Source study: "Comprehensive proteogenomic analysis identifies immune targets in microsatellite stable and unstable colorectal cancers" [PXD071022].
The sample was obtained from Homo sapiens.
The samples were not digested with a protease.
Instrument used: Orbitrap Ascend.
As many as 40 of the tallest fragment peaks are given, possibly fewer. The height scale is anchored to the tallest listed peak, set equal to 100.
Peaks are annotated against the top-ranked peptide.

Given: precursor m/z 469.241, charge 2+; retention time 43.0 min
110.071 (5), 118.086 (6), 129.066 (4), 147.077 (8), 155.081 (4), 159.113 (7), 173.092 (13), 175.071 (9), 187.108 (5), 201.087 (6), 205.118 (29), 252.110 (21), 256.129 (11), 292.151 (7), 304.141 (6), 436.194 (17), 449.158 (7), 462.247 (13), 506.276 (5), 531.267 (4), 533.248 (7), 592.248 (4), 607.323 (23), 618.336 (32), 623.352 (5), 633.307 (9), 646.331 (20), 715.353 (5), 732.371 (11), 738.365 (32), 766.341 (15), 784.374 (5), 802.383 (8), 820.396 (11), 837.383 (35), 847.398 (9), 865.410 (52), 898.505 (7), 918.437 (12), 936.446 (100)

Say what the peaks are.
110.071 immonium H
118.086 y1
187.108 y2-H2O
205.118 y2
292.151 y3
304.141 b3-H2O
436.194 b4
462.247 internal-HNPI
533.248 b5
618.336 a6
646.331 b6
715.353 b7-H2O
802.383 b8-H2O
820.396 b8

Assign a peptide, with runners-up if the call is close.
SPHNPISSV (confident)

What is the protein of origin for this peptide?
Mothers against decapentaplegic homolog 9 (SMAD9, O15198), residues 458 to 466 (shared; other genes: 1).

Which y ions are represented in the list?
y1, y2 and y3.

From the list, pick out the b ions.
b4, b5, b6 and b8.